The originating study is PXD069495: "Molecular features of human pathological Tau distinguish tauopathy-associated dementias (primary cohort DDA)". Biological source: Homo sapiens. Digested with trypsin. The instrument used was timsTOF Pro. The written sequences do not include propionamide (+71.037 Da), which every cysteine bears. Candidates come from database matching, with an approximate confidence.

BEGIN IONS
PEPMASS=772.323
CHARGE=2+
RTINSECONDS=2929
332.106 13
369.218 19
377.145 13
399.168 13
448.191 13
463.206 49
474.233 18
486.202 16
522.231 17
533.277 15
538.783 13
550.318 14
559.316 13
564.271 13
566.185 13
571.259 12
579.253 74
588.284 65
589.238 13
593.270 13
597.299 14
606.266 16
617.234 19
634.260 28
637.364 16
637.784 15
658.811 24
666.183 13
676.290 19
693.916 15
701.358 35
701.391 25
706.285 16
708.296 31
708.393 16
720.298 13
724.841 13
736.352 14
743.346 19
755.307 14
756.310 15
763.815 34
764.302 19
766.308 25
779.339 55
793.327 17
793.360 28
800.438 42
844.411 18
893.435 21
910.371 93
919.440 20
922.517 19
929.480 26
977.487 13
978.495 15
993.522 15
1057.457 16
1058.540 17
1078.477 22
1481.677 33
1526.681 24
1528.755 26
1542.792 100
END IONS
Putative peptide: WADNFMAEGCGGSK
Confidence in the match: 90%
Other possibilities: none found
Molecular formula: C65H94N18O22S2 | Bond coverage: 5 of 13 | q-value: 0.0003 | Taxon: Homo sapiens | Precursor neutral mass: 1542.631 Da
Ions assigned:
- y_9+, 910.371
- y_6+, 579.253
- y_8+, 779.339
- y_7+, 708.296
- b_5+, 634.260
- b_5-NH3+, 617.234
- y_5+, 522.231
- a_5+, 606.266
- internal DNF, 377.145